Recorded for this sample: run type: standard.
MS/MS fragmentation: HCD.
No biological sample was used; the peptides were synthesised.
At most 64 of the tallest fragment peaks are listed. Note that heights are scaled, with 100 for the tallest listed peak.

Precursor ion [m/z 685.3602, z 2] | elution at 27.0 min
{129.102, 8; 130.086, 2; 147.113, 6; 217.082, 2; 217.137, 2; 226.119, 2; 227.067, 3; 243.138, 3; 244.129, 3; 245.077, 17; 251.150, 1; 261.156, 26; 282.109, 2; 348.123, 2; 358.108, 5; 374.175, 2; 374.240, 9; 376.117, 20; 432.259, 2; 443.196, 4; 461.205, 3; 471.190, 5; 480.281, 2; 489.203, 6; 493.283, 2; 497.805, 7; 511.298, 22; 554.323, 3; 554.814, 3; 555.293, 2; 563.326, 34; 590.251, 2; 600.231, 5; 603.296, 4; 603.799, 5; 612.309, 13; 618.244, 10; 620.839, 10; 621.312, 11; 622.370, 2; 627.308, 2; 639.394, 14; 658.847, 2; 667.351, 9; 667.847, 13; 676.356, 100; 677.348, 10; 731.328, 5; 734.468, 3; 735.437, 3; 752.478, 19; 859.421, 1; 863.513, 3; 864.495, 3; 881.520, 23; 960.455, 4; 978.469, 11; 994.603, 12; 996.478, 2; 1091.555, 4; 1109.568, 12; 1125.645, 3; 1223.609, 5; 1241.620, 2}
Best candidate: EDMLELKHINK (99%)
Elemental formula: C59H100N16O19S; Matched intensity: 85%
Assigned peaks:
{129.102, 8 "y1-H2O"; 130.086, 2 "y1-NH3"; 147.113, 6 "y1"; 217.082, 2 "a2"; 217.137, 2 "unknown"; 226.119, 2 "unknown"; 227.067, 3 "b2-H2O"; 243.138, 3 "unknown"; 244.129, 3 "y2-NH3"; 245.077, 17 "b2"; 251.150, 1 "int HI"; 261.156, 26 "y2"; 282.109, 2 "unknown"; 348.123, 2 "a3"; 358.108, 5 "b3-H2O"; 374.175, 2 "int MLE"; 374.240, 9 "y3"; 376.117, 20 "b3"; 432.259, 2 "y7-H2O^2+"; 443.196, 4 "unknown"; 461.205, 3 "a4"; 471.190, 5 "b4-H2O"; 480.281, 2 "unknown"; 489.203, 6 "b4"; 493.283, 2 "unknown"; 497.805, 7 "y8^2+"; 511.298, 22 "y4"; 554.323, 3 "y9-H2O^2+"; 554.814, 3 "y9-NH3^2+"; 555.293, 2 "unknown"; 563.326, 34 "y9^2+"; 590.251, 2 "a5"; 600.231, 5 "b5-H2O"; 603.296, 4 "unknown"; 603.799, 5 "b10-NH3^2+"; 612.309, 13 "b10^2+"; 618.244, 10 "b5"; 620.839, 10 "y10^2+"; 621.312, 11 "unknown"; 622.370, 2 "y5-NH3"; 627.308, 2 "unknown"; 639.394, 14 "y5"; 658.847, 2 "unknown"; 667.351, 9 "unknown"; 667.847, 13 "unknown"; 676.356, 100 "precursor-H2O^2+"; 677.348, 10 "unknown"; 731.328, 5 "b6"; 734.468, 3 "unknown"; 735.437, 3 "unknown"; 752.478, 19 "y6"; 859.421, 1 "b7"; 863.513, 3 "y7-H2O"; 864.495, 3 "y7-NH3"; 881.520, 23 "y7"; 960.455, 4 "unknown"; 978.469, 11 "b8-H2O"; 994.603, 12 "y8"; 996.478, 2 "b8"; 1091.555, 4 "b9-H2O"; 1109.568, 12 "b9"; 1125.645, 3 "y9"; 1223.609, 5 "b10"; 1241.620, 2 "unknown"}